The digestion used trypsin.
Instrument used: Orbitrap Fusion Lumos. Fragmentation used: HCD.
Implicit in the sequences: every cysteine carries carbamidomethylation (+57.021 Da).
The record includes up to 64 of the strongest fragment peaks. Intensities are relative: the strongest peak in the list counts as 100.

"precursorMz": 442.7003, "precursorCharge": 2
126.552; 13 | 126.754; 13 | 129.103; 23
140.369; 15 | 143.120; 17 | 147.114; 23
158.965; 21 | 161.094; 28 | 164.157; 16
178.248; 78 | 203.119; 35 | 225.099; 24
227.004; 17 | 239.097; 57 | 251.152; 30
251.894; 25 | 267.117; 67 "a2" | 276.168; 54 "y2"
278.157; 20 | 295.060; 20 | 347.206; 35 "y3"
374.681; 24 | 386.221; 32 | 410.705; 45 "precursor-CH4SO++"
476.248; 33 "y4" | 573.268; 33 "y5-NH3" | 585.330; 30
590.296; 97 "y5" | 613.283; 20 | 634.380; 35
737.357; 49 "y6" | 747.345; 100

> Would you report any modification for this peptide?
Yes. Present: oxidation on M1.

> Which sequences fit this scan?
{"M[+15.9949]FNEATR": "99%"}

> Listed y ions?
y2, y3, y4, y5 and y6.

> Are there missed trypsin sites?
No site was missed.